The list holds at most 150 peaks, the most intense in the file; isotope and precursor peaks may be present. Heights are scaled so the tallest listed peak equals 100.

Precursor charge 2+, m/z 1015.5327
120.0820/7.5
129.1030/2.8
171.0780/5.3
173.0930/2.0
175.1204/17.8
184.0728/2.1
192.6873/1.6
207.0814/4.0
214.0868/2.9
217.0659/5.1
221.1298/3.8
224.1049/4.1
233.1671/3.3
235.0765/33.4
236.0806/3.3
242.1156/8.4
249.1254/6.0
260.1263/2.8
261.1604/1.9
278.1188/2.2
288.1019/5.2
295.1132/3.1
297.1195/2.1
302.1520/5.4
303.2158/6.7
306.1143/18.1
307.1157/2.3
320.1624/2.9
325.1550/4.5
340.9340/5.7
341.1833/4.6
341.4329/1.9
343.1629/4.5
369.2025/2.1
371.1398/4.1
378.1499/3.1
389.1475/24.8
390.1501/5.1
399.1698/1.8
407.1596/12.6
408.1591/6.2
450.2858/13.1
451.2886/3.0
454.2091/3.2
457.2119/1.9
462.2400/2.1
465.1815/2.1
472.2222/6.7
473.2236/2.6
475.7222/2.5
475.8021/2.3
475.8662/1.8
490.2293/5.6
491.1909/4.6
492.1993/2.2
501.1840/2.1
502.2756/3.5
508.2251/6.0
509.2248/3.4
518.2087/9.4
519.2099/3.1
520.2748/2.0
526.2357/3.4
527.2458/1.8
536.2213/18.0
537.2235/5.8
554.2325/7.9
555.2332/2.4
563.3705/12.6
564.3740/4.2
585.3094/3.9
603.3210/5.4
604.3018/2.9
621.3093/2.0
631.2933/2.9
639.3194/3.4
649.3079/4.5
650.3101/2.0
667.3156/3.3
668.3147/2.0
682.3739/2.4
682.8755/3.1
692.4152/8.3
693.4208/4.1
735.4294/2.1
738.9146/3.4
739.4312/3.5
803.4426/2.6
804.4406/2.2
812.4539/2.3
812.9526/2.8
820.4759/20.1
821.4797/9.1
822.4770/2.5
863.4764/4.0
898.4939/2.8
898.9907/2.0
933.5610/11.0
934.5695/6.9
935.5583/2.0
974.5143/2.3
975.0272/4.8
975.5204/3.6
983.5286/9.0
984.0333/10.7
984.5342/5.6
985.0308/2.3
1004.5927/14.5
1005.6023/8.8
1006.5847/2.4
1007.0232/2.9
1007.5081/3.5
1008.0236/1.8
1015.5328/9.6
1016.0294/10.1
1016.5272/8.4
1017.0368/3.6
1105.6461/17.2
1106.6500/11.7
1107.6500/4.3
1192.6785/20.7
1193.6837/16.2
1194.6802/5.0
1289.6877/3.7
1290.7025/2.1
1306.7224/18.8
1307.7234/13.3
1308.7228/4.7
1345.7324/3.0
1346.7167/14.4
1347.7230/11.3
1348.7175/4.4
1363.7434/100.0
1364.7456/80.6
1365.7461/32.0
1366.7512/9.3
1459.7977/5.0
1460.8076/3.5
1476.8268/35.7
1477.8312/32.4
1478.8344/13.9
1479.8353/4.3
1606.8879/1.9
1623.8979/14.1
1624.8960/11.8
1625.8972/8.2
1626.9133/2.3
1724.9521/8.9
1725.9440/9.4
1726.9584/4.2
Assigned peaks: 1363.7434 y12, 1364.7456 y12 M+1, 1476.8268 y13, 235.0765 b2, 1477.8312 y13 M+1, 1365.7461 y12 M+2, 389.1475 b4-H2O, 1192.6785 y10, 820.4759 y6, 1306.7224 y11, 306.1143 b3, 536.2213 b5-H2O, 175.1204 y1, 1105.6461 y9, 1193.6837 y10 M+1, 1004.5927 y8, 1346.7167 y12-NH3, 1623.8979 y14, 1478.8344 y13 M+2, 1307.7234 y11 M+1, 450.2858 y3, 563.3705 y4, 407.1596 b4, 1624.8960 y14 M+1, 1106.6500 y9 M+1, 1347.7230 y12-NH3 M+1, 933.5610 y7, 984.0333 parent-CH4SO^2 M+1, 1016.0294 parent^2 M+1, 1015.5328 parent^2, 1725.9440 y15 M+1, 1366.7512 y12 M+3, 821.4797 y6 M+1, 983.5286 parent-CH4SO^2, 1724.9521 y15, 1005.6023 y8 M+1, 242.1156 b3-CH4SO, 1016.5272 parent^2 M+2, 692.4152 y5, 1625.8972 y14 M+2, 554.2325 b5, 120.0820 immonium F, 934.5695 y7 M+1, 303.2158 y2, 408.1591 b4 M+1, 249.1254 int(TF), 537.2235 b5-H2O M+1, 984.5342 parent-CH4SO^2 M+2, 302.1520 int(ATF-H2O), 603.3210 b6-CH4SO, 171.0780 b2-CH4SO, 288.1019 b3-H2O, 217.0659 b2-H2O, 390.1501 b4-H2O M+1, 1194.6802 y10 M+2, 1459.7977 y13-NH3, 1308.7228 y11 M+2, 649.3079 b6-H2O, 343.1629 b4-CH4SO, 1348.7175 y12-NH3 M+2, 1479.8353 y13 M+3, 1107.6500 y9 M+2, 564.3740 y4 M+1, 1726.9584 y15 M+2, 693.4208 y5 M+1, 207.0814 a2, 221.1298 int(TF-CO), 1289.6877 y11-NH3, 1017.0368 parent^2 M+3, 1460.8076 y13-NH3 M+1, 526.2357 a5, 738.9146 y13^2, 639.3194 a6, 236.0806 b2 M+1, 667.3156 b6, 233.1671 int(FI-CO), 682.8755 y12^2 M+1, 1345.7324 y12-H2O, 451.2886 y3 M+1, 1007.0232 parent-NH3^2, 320.1624 int(ATF), 812.9526 y14^2 M+1, 260.1263 int(SAT), 898.4939 y16^2, 803.4426 y6-NH3, 822.4770 y6 M+2, 682.3739 y12^2, 555.2332 b5 M+1, 812.4539 y14^2, 307.1157 b3 M+1, 985.0308 parent-CH4SO^2 M+3, 1626.9133 y14 M+3, 278.1188 a3, 804.4406 y6-NH3 M+1, 173.0930 int(AT), 668.3147 b6 M+1, 898.9907 y16^2 M+1, 650.3101 b6-H2O M+1, 261.1604 int(FI)
ID: M(+15.99)SATFIGNSTAIQELFKR (prob. 0.85) / something unlisted (prob. 0.15)
Elemental formula: C89H144N24O28S; Theoretical neutral mass: 2029.0303 Da; Cleavages seen: 16 of 17

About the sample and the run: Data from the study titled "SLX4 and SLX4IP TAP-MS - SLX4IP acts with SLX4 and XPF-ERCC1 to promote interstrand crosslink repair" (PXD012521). Source organism: Homo sapiens. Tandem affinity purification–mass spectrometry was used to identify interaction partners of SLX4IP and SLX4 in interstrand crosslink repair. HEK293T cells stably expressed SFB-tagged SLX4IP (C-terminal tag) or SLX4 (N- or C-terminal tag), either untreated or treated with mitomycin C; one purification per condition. Sample details: strain: HEK293T; material: cells; genotype: stable expression of C-terminal SFB-tagged SLX4IP; treatment: untreated; extract: tandem affinity purification (streptavidin and S-protein beads). Proteins were digested with trypsin. Recorded with HCD fragmentation (instrument: Q Exactive).